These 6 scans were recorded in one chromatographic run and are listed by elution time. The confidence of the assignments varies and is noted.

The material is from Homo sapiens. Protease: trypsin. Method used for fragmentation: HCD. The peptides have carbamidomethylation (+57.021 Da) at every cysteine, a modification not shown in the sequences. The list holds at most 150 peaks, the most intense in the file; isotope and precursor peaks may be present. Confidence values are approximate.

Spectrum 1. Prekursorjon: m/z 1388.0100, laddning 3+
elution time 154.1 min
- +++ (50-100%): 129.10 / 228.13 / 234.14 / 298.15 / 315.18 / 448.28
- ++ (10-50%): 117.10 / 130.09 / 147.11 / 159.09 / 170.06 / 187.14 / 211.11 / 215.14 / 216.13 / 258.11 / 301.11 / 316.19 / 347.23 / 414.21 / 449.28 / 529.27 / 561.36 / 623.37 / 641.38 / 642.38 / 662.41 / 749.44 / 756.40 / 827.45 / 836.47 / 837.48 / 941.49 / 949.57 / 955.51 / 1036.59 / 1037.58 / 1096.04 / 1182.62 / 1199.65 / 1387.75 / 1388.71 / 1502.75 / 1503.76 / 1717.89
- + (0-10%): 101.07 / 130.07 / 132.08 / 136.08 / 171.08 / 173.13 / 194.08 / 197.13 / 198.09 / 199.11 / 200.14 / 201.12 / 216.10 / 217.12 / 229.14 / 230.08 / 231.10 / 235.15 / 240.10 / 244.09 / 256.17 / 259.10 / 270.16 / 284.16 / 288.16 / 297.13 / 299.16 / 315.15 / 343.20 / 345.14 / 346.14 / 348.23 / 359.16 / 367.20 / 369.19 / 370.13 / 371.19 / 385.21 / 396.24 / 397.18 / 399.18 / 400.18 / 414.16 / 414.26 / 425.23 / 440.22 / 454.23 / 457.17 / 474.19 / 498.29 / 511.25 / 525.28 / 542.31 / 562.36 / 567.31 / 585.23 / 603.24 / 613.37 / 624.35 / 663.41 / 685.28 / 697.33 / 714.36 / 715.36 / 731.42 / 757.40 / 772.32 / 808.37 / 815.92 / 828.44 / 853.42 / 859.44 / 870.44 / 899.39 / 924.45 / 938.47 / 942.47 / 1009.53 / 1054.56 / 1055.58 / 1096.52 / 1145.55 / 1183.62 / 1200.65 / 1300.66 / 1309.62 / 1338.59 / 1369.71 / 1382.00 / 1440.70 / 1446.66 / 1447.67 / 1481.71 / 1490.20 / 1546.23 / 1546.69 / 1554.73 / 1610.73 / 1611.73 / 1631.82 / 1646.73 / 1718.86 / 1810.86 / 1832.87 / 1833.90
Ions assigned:
y1+ +K: 147.11
y2+ +S: 234.14
y3+ +L: 347.23
y4+ +T: 448.28
y5+ +L: 561.36
y6+ +T: 662.41
y7+ +S: 749.44
y8+ +S: 836.47
y10+ +SL: 1036.59
y11+ +Y: 1199.65
y14+ +DST: 1502.75
y15++ +K: 815.92
y16+ +S: 1717.89
y16++: 859.44
y20++: 1096.04
y27++: 1446.66
y28++ +S: 1490.20
b2+ +VQ: 228.13
b4+ +WK: 542.31
b5+ +V: 641.38
b6+ +D: 756.40
b7+ +N: 870.44
b8+ +A: 941.49
b9+ +L: 1054.56
b10+ +Q: 1182.62
y1-H2O+: 129.10
y1-NH3+: 130.09
y2-H2O+: 216.13
y2-NH3+: 217.12
y7-H2O+: 731.42
y13-H2O+: 1369.71
b2-NH3+: 211.11
b3-NH3+: 397.18
b4-NH3+: 525.28
b5-H2O+: 623.37
b5-NH3+: 624.35
b7-NH3+: 853.42
b8-NH3+: 924.45
a2+: 200.14
parent-NH3+++: 1382.00
VT-CO internal: 173.13
TL-CO internal: 187.14
TL-H2O internal: 197.13
QS-H2O internal: 198.09
VT internal: 201.12
TL internal: 215.14
QS internal: 216.10
DN internal: 230.08
TE internal: 231.10
QE-H2O internal: 240.10
QD internal: 244.09
QE internal: 258.11
SGN internal: 259.10
SVT internal: 288.16
DNA internal: 301.11
QW internal: 315.15
WK internal: 315.18
TLT internal: 316.19
KVD internal: 343.20
SQE internal: 345.14
SGNS internal: 346.14
TEQ internal: 359.16
VDNA internal: 400.18
WKVD internal: 529.27
Imm-Q: 101.07
Imm-Y: 136.08
Imm-W: 159.09
b2+ isotope: 229.14
y2+ isotope: 235.15
y3+ isotope: 348.23
y4+ isotope: 449.28
y5+ isotope: 562.36
b5+ isotope: 642.38
y6+ isotope: 663.41
b6+ isotope: 757.40
y8+ isotope: 837.48
y10+ isotope: 1037.58
b10+ isotope: 1183.62
y11+ isotope: 1200.65
y14+ isotope: 1503.76
Best candidate: VQWKVDNALQSGNSQESVTEQDSKDSTYSLSSTLTLSK with an M+1 precursor 85%
Order not shown by the fragments: V1-Q2, W3-K4, G12-V18, T19-D22, D25-T27, S29-L30

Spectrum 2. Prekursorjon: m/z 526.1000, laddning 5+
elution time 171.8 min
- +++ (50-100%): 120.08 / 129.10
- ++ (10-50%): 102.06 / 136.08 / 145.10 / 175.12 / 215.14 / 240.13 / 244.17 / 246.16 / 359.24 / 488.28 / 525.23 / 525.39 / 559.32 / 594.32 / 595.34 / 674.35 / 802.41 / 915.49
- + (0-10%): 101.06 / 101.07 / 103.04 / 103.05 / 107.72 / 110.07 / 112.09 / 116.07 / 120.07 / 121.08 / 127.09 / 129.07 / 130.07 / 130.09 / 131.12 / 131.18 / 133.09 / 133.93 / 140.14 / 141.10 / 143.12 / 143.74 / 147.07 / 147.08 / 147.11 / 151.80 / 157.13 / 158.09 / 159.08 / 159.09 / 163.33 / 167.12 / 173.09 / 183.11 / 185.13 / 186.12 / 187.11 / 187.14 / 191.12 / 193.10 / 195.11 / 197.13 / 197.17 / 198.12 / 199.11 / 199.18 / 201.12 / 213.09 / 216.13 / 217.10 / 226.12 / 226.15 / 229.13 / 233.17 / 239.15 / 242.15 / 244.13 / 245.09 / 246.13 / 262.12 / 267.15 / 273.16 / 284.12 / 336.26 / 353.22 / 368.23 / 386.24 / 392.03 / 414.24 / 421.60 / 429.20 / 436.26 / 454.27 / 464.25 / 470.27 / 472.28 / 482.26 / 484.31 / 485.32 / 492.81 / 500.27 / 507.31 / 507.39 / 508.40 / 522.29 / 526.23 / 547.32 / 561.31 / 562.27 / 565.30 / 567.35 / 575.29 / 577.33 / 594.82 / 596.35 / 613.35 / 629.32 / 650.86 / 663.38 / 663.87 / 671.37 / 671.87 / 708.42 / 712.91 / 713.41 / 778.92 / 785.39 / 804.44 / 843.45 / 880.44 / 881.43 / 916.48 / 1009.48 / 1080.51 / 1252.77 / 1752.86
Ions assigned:
y1+ +R: 175.12
y2+ +A: 246.16
y3+ +I: 359.24
y4+ +E: 488.28
y5+ +A: 559.32
y6+ +D: 674.35
y7+ +Q: 802.41
y8+ +L: 915.49
y9++ +K: 522.29
y11++ +GS: 594.32
y12++ +I: 650.86
b4+: 500.27
b5+ +L: 613.35
b19+++: 713.41
y1-NH3+: 158.09
y2-NH3+: 229.13
y4-H2O+: 470.27
y7-NH3+: 785.39
b3-H2O+: 353.22
b4-H2O+: 482.26
b5-H2O+: 595.34
b6-H2O+: 708.42
b9-H2O++: 547.32
a1+: 102.06
a2+: 215.14
a4+: 472.28
GSK internal: 273.16
IGSK internal: 386.24
DAEI internal: 429.20
LKEL internal: 484.31
Imm-Q: 101.07
Imm-R-NH3: 112.09
y11++ isotope: 594.82
b5-H2O+ isotope: 596.35
Best candidate: ELKELIQKELTIGSKLQDAEIAR with an M+1 precursor 65%; alternatively ELKELIQ(deam)KELTIGSKLQDAEIAR 20%
Source protein: Protein S100-A6 (S100A6, P06703) | Species: Homo sapiens

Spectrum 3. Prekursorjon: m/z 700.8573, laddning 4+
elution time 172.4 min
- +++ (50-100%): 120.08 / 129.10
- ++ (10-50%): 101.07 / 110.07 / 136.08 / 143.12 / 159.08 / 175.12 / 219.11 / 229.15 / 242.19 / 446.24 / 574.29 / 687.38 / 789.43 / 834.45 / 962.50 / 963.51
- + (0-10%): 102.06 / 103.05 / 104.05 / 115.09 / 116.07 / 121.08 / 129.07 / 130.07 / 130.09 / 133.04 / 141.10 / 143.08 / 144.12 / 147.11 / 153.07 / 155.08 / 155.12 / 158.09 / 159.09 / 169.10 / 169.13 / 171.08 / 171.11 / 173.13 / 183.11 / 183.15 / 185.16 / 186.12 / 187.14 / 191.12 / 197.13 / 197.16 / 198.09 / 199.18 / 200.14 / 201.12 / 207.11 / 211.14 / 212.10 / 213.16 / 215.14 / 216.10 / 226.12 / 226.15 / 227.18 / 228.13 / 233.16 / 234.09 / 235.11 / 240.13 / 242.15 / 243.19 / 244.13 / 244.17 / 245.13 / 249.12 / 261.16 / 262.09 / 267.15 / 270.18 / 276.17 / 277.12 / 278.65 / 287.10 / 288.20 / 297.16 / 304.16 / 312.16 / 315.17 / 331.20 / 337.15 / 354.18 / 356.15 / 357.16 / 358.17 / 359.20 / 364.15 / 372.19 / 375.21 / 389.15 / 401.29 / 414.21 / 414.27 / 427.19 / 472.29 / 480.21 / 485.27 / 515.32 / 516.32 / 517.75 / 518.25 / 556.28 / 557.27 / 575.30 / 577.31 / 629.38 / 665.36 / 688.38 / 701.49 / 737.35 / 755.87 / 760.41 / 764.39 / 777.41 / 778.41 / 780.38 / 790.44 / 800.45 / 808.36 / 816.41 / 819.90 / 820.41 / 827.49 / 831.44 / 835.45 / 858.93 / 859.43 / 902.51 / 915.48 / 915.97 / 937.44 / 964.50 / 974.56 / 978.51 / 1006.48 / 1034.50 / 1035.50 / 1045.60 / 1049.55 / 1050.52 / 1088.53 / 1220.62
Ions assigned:
y1+ +R: 175.12
y2+ +E: 304.16
y4+ +AA: 446.24
y5+ +Q: 574.29
y6+ +L: 687.38
y7+ +F: 834.45
y8+ +Q: 962.50
y9+ +S: 1049.55
b2+ +KI: 242.19
b7+: 760.41
b8+ +A: 831.44
b9+ +F: 978.51
b13++: 755.87
b14++ +Q: 819.90
y1-NH3+: 158.09
y3-NH3+: 358.17
y5-H2O+: 556.28
y5-NH3+: 557.27
y5-H2O++: 278.65
b7-NH3++: 372.19
Imm-Q: 101.07
Imm-E: 102.06
Imm-M: 104.05
Imm-F: 120.08
Imm-F isotope: 121.08
b2+ isotope: 243.19
y5+ isotope: 575.30
y6+ isotope: 688.38
y7+ isotope: 835.45
y8+ isotope: 963.51
Best candidate: KIQASTMAFKQM(ox)EQISQFLQAAER 99%
Source protein: Transgelin-2 (TAGLN2, P37802) | Species: Homo sapiens | Order not shown by the fragments: K1-I2, Q3-M7, K10-E13

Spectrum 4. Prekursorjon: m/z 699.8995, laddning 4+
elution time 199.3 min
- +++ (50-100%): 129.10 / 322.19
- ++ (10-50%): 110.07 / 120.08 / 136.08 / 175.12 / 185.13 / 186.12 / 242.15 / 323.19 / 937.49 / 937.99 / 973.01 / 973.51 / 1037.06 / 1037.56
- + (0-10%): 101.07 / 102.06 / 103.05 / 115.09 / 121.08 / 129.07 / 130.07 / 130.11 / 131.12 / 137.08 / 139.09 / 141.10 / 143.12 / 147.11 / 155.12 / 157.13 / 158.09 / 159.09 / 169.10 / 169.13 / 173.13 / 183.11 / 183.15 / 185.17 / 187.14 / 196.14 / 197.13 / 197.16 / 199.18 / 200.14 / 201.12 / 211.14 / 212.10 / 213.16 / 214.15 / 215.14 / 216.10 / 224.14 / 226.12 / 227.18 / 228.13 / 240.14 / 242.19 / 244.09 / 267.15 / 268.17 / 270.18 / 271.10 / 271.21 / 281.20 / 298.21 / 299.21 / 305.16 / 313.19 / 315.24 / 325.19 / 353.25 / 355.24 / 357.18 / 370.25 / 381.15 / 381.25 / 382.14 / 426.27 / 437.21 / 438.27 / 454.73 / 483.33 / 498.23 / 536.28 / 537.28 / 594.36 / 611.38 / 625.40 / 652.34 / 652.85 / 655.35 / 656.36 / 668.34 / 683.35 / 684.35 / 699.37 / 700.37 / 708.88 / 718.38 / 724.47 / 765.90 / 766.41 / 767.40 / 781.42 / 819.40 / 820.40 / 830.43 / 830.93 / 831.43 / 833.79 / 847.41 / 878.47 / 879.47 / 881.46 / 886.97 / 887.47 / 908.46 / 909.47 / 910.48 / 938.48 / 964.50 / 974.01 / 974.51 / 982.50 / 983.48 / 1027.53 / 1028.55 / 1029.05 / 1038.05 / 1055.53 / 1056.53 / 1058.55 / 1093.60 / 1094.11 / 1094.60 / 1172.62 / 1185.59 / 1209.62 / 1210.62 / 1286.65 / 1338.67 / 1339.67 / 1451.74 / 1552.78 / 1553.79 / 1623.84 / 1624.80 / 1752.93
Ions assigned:
y1+ +R: 175.12
y2+ +F: 322.19
y3+ +D: 437.21
y7+: 819.40
y11++: 652.34
y12++ +I: 708.88
y13++ +N: 765.90
y14++ +E: 830.43
y15++ +L: 886.97
y16++ +T: 937.49
y17++ +A: 973.01
y18++ +K: 1037.06
y19++ +L: 1093.60
b2+ +GK: 186.12
b3+ +I: 299.21
b4+ +A: 370.25
b5+ +L: 483.33
b6+ +Q: 611.38
b7+ +L: 724.47
y1-NH3+: 158.09
y2-NH3+: 305.16
y9-NH3++: 536.28
y11-NH3+: 1286.65
y17-NH3++: 964.50
y18-NH3++: 1028.55
b2-NH3+: 169.10
b3-H2O+: 281.20
b3-H2O++: 141.10
b6-NH3+: 594.36
a3+: 271.21
IA-CO internal: 157.13
PV-CO internal: 169.13
IA internal: 185.13
TL-CO internal: 187.14
PV internal: 197.13
KA internal: 200.14
LQ-CO internal: 214.15
TL internal: 215.14
TN internal: 216.10
NI internal: 228.13
LQ internal: 242.15
KI internal: 242.19
EN internal: 244.09
IAL internal: 298.21
ALQ internal: 313.19
LQL internal: 355.24
LEN internal: 357.18
IALQ internal: 426.27
Imm-Q: 101.07
Imm-E: 102.06
Imm-F: 120.08
Imm-F isotope: 121.08
y2+ isotope: 323.19
y11++ isotope: 652.85
y13++ isotope: 766.41
y7+ isotope: 820.40
y14++ isotope: 830.93
y14++ 2nd isotope: 831.43
y15++ isotope: 887.47
y16++ isotope: 937.99
y17++ isotope: 973.51
y17++ 2nd isotope: 974.01
y17++ 3rd isotope: 974.51
y18-NH3++ isotope: 1029.05
y18++ isotope: 1037.56
y19++ isotope: 1094.11
Best candidate: GKIALQLKATLENITNLRPVGEDFR 99%
Source protein: CXXC motif containing zinc binding protein (CZIB, Q9NWV4) | Species: Homo sapiens | Order not shown by the fragments: G1-K2, T15-R18, P19-E22

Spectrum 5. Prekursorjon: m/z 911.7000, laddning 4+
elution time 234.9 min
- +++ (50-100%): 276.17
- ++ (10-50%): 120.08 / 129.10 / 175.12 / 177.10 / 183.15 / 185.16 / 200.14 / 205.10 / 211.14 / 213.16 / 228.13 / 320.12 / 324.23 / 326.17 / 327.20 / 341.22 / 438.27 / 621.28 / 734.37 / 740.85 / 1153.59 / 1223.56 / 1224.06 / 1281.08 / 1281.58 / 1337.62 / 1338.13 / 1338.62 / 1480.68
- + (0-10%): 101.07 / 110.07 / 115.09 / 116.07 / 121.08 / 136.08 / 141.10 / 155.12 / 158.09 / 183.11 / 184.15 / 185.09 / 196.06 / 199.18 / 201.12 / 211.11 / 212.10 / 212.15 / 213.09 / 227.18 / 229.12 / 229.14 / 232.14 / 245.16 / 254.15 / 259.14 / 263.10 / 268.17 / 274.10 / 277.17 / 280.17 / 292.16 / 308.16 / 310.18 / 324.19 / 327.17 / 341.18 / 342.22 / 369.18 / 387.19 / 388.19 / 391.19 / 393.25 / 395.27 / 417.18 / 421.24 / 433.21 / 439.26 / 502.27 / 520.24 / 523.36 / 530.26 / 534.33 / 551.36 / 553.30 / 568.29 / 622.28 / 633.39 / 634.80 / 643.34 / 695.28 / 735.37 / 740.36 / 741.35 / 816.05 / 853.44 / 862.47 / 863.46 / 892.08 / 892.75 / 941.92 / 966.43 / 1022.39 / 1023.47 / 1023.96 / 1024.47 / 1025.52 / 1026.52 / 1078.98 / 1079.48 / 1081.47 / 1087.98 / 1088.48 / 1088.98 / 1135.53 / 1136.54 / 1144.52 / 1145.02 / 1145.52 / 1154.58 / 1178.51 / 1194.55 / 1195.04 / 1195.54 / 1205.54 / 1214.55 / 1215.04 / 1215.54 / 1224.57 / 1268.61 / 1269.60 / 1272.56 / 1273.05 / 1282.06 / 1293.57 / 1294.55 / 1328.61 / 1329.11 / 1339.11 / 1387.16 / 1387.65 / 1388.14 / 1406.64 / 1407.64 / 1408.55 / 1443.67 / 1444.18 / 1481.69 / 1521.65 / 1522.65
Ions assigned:
y1+ +R: 175.12
y2+ +T: 276.17
y3+ +D: 391.19
y4+ +E: 520.24
y5+ +T: 621.28
y6+ +L: 734.37
y7+ +K: 862.47
y8+ +Y: 1025.52
y9+ +Q: 1153.59
y10+ +D: 1268.61
y10++: 634.80
y12+ +PD: 1480.68
y12++: 740.85
y15++ +MRD: 941.92
y16++ +Y: 1023.47
y17++ +E: 1087.98
y18++ +I: 1144.52
y20++ +GT: 1223.56
y20+++: 816.05
y21++ +D: 1281.08
y22++ +L: 1337.62
y22+++: 892.08
y23++ +V: 1387.16
b2+ +GF: 205.10
b3+ +D: 320.12
b4+ +P: 417.18
b5+ +L: 530.26
b6+ +L: 643.34
y1-NH3+: 158.09
y2-NH3+: 259.14
y9-NH3+: 1136.54
y9-H2O++: 568.29
y17-H2O++: 1078.98
y18-H2O++: 1135.53
y20-H2O++: 1214.55
y21-NH3++: 1272.56
y22-H2O++: 1328.61
b7-NH3+: 740.36
b8-NH3+: 853.44
a2+: 177.10
a5+: 502.27
PL-CO internal: 183.15
DP-CO internal: 185.09
LV-CO internal: 185.16
LL-CO internal: 199.18
LN-CO internal: 200.14
LD-CO internal: 201.12
PL internal: 211.14
DP internal: 213.09
LV internal: 213.16
LL internal: 227.18
LN internal: 228.13
LD internal: 229.12
FD internal: 263.10
DGT internal: 274.10
YK internal: 292.16
PLL internal: 324.23
DPL internal: 326.17
NLV internal: 327.20
LLN internal: 341.22
LDGT internal: 387.19
PLLN internal: 438.27
PLLNL internal: 551.36
Imm-Q: 101.07
Imm-F: 120.08
Imm-Y: 136.08
Imm-F isotope: 121.08
PL-CO internal isotope: 184.15
PL internal isotope: 212.15
LN internal isotope: 229.14
y2+ isotope: 277.17
DPL internal isotope: 327.17
LLN internal isotope: 342.22
y5+ isotope: 622.28
y6+ isotope: 735.37
y12++ isotope: 741.35
y8+ isotope: 1026.52
y17-H2O++ isotope: 1079.48
y17++ isotope: 1088.48
y17++ 2nd isotope: 1088.98
y18++ isotope: 1145.02
y18++ 2nd isotope: 1145.52
y9+ isotope: 1154.58
y20-H2O++ isotope: 1215.04
y20-H2O++ 2nd isotope: 1215.54
y20++ isotope: 1224.06
y20++ 2nd isotope: 1224.57
y21++ isotope: 1281.58
y22-H2O++ isotope: 1329.11
y22++ isotope: 1338.13
y22++ 2nd isotope: 1338.62
y23++ isotope: 1387.65
y12+ isotope: 1481.69
Best candidate: GFDPLLNLVLDGTIEYMRDPDDQYKLTEDTR with an M+1 precursor 90%
Source protein: U6 snRNA-associated Sm-like protein LSm7 (LSM7, Q9UK45) | Species: Homo sapiens | Order not shown by the fragments: G1-F2, N7-L8, G12-T13, M17-D19, P20-D21

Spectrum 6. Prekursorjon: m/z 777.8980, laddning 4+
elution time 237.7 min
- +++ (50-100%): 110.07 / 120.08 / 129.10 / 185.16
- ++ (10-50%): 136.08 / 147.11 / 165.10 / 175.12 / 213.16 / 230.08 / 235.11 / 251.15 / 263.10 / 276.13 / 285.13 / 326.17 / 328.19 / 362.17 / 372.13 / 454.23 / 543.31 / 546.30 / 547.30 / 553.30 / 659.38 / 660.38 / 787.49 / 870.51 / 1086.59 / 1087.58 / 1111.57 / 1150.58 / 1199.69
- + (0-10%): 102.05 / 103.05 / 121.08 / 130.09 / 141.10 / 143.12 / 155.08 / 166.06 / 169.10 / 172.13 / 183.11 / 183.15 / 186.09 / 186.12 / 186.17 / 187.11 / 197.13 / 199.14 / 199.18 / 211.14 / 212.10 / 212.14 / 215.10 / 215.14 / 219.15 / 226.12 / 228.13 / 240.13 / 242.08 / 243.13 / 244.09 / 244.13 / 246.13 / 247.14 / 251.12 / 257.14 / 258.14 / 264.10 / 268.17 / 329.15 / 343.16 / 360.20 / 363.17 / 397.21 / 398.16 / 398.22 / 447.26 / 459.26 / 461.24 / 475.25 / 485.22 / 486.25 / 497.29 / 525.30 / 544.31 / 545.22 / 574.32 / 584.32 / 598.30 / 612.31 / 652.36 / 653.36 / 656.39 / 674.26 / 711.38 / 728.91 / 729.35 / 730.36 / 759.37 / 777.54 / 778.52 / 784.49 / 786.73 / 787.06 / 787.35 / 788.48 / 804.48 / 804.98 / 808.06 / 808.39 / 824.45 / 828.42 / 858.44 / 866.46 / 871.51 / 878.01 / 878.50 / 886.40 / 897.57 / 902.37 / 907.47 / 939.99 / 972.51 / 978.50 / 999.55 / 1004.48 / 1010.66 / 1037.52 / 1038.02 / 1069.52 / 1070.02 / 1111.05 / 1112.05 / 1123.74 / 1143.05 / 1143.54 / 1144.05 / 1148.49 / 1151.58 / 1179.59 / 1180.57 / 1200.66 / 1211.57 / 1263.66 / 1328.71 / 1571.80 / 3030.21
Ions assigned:
y1+ +R: 175.12
y3+ +NA: 360.20
y4+ +V: 459.26
y5+ +S: 546.30
y6+ +L: 659.38
y10+: 1150.58
y11+ +I: 1263.66
y18++: 1069.52
y19++ +F: 1143.05
y20++ +H: 1211.57
y20+++: 808.06
b2+ +LV: 213.16
b3+ +D: 328.19
b4+ +F: 475.25
b5+ +V: 574.32
b7+ +IH: 824.45
y8-CH4SO+: 870.51
y10-CH4SO+: 1086.59
y12-CH4SO+: 1328.71
y15-NH3++: 866.46
y19-CH4SO++: 1111.05
y20-CH4SO++: 1179.59
a2+: 185.16
a4+: 447.26
VDF internal: 362.17
IHF internal: 398.22
VDFV internal: 461.24
EIDK internal: 486.25
FVIH internal: 497.29
HFME internal: 545.22
Imm-E: 102.05
Imm-H: 110.07
Imm-F: 120.08
Imm-F isotope: 121.08
a2+ isotope: 186.17
VDF internal isotope: 363.17
y5+ isotope: 547.30
y6+ isotope: 660.38
y20+++ isotope: 808.39
y8-CH4SO+ isotope: 871.51
y18++ isotope: 1070.02
y19++ isotope: 1143.54
y19++ 2nd isotope: 1144.05
y10+ isotope: 1151.58
Best candidate: LVDFVIHFMEEIDKEISEM(ox)KLSVNAR 98%
Source protein: Actin-related protein 2/3 complex subunit 4 (ARPC4, P59998) | Species: Homo sapiens | Order not shown by the fragments: L1-V2, M9-E15, S17-K20, N24-A25